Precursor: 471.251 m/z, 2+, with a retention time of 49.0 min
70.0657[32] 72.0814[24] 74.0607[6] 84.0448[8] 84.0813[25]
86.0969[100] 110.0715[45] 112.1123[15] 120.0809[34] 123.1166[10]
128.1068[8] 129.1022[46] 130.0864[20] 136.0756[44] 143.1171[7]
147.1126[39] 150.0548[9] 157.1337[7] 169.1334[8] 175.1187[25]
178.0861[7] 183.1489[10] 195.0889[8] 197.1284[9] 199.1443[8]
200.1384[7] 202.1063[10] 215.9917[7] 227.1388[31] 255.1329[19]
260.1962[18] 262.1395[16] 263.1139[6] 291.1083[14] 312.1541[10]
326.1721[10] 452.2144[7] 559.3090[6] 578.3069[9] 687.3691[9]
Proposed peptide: (+26)-IDGASPLDK, strong
Modified residues: an acetaldehyde adduct on the N-terminus
Theoretical neutral mass: 940.4866 Da
From protein: Alcohol dehydrogenase 1 (Adh1, P00329)
Species: Mus musculus
Marked peaks: 147.11 (y1) | 262.14 (y2) | 559.31 (y5) | 687.37 (y7) | 255.13 (b2) | 312.15 (b3) | 129.10 (y1-H2O) | 130.09 (y1-NH3) | 452.21 (b5-H2O) | 112.11 (a1) | 227.14 (a2) | 326.17 (internal-PLD) | 70.07 (immonium P) | 84.08 (immonium K-NH3) | 86.10 (immonium L/I)

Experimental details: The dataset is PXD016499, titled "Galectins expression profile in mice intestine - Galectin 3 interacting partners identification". This sample is of Mus musculus origin. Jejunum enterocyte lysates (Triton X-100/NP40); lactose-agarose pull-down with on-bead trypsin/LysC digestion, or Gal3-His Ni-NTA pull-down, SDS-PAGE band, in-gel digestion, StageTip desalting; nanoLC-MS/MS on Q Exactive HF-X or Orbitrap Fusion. Sample conditions: strain: C57BL/6; material: jejunum enterocytes. Proteolysis: trypsin. Note that fragmentation was by HCD.